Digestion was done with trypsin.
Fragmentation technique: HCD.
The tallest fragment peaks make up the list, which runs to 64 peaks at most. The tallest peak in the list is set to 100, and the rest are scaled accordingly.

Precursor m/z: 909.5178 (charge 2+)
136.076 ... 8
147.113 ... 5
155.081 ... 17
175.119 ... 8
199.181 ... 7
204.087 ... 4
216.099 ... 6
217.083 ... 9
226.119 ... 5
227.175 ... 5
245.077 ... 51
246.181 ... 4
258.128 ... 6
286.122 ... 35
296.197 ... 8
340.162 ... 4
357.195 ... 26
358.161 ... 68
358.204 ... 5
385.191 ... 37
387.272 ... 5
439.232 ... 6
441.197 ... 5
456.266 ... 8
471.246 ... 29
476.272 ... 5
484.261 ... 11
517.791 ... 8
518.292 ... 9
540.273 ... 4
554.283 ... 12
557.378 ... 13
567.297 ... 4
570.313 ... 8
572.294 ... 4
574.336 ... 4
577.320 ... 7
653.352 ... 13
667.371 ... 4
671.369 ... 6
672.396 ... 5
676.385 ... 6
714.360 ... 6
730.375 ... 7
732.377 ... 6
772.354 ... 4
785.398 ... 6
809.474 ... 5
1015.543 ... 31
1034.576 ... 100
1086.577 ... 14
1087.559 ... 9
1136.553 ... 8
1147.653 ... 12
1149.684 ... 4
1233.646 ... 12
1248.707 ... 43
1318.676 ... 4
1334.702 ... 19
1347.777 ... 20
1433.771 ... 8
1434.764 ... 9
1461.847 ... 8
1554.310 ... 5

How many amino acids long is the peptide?
16 residues in total.

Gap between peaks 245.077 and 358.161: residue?
Here the gap is 113.084, a match for leucine or isoleucine (L/I) with its residue mass of 113.084.

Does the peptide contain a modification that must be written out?
Nope.

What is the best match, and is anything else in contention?
DELLVTLPQHDAVIVR
Match confidence: good

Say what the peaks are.
y1 +R 175.119, y3 +IV 387.272, y5 +AV 557.378, y9 1034.576, y9++ 517.791, y10 +L 1147.653, y10++ 574.336, y11 +T 1248.707, y12 +V 1347.777, b2 +DE 245.077, b3 +L 358.161, b4 +L 471.246, b5 +V 570.313, b6-H2O 653.352, a2 217.083, int. LL-CO 199.181, int. PQ 226.119, int. LL 227.175, y9++ M+1 518.292

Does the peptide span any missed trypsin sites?
Missed cleavages: none.

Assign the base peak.
Peak at m/z 1034.576, assigned y9: the last 9 residues (PQHDAVIVR), charge 1+.